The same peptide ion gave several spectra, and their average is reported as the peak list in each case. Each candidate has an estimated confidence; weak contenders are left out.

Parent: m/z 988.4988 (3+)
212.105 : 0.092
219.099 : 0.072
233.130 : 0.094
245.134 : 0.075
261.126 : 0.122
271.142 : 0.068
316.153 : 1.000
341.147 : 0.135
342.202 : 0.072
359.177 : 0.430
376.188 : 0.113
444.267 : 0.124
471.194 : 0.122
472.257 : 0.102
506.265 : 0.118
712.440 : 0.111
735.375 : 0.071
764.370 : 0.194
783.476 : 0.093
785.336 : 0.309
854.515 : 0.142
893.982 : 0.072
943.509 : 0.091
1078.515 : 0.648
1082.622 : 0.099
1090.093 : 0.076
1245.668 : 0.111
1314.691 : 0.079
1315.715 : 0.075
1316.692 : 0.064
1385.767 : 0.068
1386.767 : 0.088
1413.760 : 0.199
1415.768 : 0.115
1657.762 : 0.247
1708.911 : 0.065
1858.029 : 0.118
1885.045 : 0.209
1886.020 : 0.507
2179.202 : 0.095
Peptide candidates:
- LMNLPAPN[Deamidated]PEAPREGVVVPPVPDQEPEA: strong
Modified residues: deamidation on N8; Elemental formula: C131H207N33O43S; Backbone bonds with an ion: 9 of 27; Order not shown by the fragments: L1-M2, P5-E10, A11-V17, P19-V21, P22-E25, E27-A28
Peak identities:
ion	m/z
y2	219.099
b2	245.134
y3	316.153
internal-PDQ	341.147
b3	359.177
a4	444.267
b4	472.257
internal-PPVPD	506.265
y7	785.336
b17^2+	893.982
b18^2+	943.509
b10	1078.515
b21^2+	1090.093
a18	1858.029
b18	1886.020
b21	2179.202

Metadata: The sample under study is from Escherichia coli. The data were collected using HCD fragmentation.